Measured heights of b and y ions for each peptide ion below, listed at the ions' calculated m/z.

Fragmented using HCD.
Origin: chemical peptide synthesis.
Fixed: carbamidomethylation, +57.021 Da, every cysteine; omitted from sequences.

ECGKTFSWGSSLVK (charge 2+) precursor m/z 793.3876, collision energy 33
```text
'147.1128': 4499 [y1]
'246.1812': 4299 [y2]
'290.0805': 2800 [b2]
'347.1020': 700 [b3]
'359.2653': 1500 [y3]
'446.2973': 1400 [y4]
'475.1969': 500 [b4]
'527.2266': 300 [b9(2+)]
'533.3293': 1300 [y5]
'576.2446': 1600 [b5]
'590.3508': 4199 [y6]
'620.3402': 700 [y11(2+)]
'648.8510': 1600 [y12(2+)]
'723.3130': 1000 [b6]
'728.8663': 2199 [y13(2+)]
'776.4301': 3100 [y7]
'810.3451': 600 [b7]
'863.4622': 6201 [y8]
'996.4244': 400 [b8]
'1010.5306': 6201 [y9]
'1111.5782': 9999 [y10]
'1140.4779': 300 [b10]
'1227.5099': 400 [b11]
'1239.6732': 1000 [y11]
'1296.6947': 3100 [y12]
'1340.5940': 600 [b12]
'1439.6624': 400 [b13]
```

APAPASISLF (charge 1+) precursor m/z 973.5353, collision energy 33
```text
'166.0863': 300 [y1]
'169.0972': 8900 [b2]
'240.1343': 5497 [b3]
'279.1703': 600 [y2]
'337.1870': 9999 [b4]
'366.2024': 600 [y3]
'408.2242': 4799 [b5]
'479.2864': 300 [y4]
'495.2562': 3899 [b6]
'566.3184': 400 [y5]
'608.3402': 4199 [b7]
'695.3723': 2500 [b8]
'734.4083': 8197 [y7]
'805.4454': 900 [y8]
'808.4564': 1899 [b9]
'902.4982': 900 [y9]
```

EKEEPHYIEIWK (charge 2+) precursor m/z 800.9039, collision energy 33
```text
'147.1128': 8900 [y1]
'258.1448': 2099 [b2]
'333.1921': 9901 [y2]
'387.1874': 4199 [b3]
'446.2762': 2600 [y3]
'516.2300': 2199 [b4]
'575.3188': 2300 [y4]
'672.3351': 2700 [y10(2+)]
'688.4028': 2700 [y5]
'851.4662': 4099 [y6]
'1026.4891': 2300 [b8]
'1085.5779': 9999 [y8]
'1155.5317': 2800 [b9]
'1268.6157': 2900 [b10]
'1343.6631': 2300 [y10]
```

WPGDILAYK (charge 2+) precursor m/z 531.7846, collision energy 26
```text
'147.1128': 900 [y1]
'284.1393': 700 [b2]
'310.1761': 1300 [y2]
'341.1608': 100 [b3]
'381.2133': 1800 [y3]
'438.7449': 5698 [y8(2+)]
'494.2973': 1899 [y4]
'607.3813': 1100 [y5]
'722.4083': 2600 [y6]
'753.3930': 200 [b7]
'779.4298': 3200 [y7]
'876.4825': 9999 [y8]
'916.4564': 400 [b8]
```

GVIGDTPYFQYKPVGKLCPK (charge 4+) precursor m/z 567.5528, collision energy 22
```text
'157.0972': 1700 [b2]
'270.1812': 1100 [b3]
'327.2027': 300 [b4]
'449.7626': 300 [y8(2+)]
'513.8101': 100 [y9(2+)]
'543.2773': 100 [b6]
'575.6446': 3000 [y14(3+)]
'595.3417': 200 [y10(2+)]
'609.3271': 1899 [y15(3+)]
'647.6695': 1600 [y16(3+)]
'659.3710': 200 [y11(2+)]
'666.6766': 9999 [y17(3+)]
'704.3713': 9301 [y18(3+)]
'732.9052': 400 [y12(2+)]
'814.4369': 200 [y13(2+)]
'862.9633': 2199 [y14(2+)]
'898.5179': 200 [y8]
'913.4871': 200 [y15(2+)]
'971.0005': 300 [y16(2+)]
'999.5113': 500 [y17(2+)]
```